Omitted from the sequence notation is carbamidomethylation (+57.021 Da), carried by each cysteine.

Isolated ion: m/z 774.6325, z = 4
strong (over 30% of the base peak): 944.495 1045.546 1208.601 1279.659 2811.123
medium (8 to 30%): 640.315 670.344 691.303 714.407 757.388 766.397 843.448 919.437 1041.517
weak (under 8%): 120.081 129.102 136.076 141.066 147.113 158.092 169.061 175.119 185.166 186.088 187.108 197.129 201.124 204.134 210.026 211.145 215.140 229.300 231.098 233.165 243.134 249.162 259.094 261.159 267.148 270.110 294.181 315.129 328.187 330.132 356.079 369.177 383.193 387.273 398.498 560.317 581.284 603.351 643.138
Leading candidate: NAEIGNKDFELDVLEEAYTTEHW[Trp->Kynurenin]LVR, probability 0.40; else something else, probability 0.60
Neutral mass: 3094.501 Da
Matched peaks:
175.119  y1+
387.273  y3+
714.407  y5+
843.448  y6+
944.495  y7+
1045.546  y8+
1208.601  y9+
1279.659  y10+
186.088  b2+
315.129  b3+
560.317  y4-NH3+
169.061  b2-NH3+
158.092  a2+
215.140  int. EI-CO
231.098  int. TE
243.134  int. EI
259.094  int. EE
328.187  int. LDV
330.132  int. EEA
120.081  imm. F
136.076  imm. Y

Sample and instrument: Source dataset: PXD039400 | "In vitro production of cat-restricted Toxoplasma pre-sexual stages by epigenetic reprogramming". The study covers Homo sapiens and Toxoplasma gondii RH. The digest was prepared with trypsin. Instrument for these spectra: Q Exactive HF.